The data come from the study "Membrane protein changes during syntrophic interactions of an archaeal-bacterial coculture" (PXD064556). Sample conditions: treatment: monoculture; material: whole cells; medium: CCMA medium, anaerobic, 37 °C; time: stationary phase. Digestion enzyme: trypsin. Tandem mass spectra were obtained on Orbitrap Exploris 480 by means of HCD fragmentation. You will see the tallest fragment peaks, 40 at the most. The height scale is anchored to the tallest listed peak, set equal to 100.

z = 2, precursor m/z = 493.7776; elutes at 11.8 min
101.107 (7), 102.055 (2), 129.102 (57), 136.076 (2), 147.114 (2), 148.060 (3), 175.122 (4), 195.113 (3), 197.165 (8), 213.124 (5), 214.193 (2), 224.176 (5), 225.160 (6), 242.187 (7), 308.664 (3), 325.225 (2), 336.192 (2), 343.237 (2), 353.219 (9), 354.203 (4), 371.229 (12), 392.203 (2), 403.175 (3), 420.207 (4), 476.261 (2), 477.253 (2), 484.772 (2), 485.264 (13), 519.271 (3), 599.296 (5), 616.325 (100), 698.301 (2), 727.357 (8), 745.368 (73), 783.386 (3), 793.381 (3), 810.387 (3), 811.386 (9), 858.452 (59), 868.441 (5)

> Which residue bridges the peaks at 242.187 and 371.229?
The match is glutamate (E): gap 129.042, residue mass 129.043.

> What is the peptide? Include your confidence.
KLEPVNMR (prob. 0.99)

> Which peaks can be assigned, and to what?
616.325 is y5, 745.368 is y6, 858.452 is y7, 485.264 is parent-NH3^2, 371.229 is b3, 353.219 is b3-H2O, 727.357 is y6-H2O, 101.107 is a1, 242.187 is b2, 225.160 is b2-NH3, 599.296 is y5-NH3, 224.176 is b2-H2O, 354.203 is b3-NH3, 175.122 is y1, 420.207 is y3, 519.271 is y4, 308.664 is y5^2, 403.175 is y3-NH3, 102.055 is immonium E, 484.772 is parent-H2O^2, 343.237 is a3, 214.193 is a2

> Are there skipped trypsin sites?
1 in total, after K1.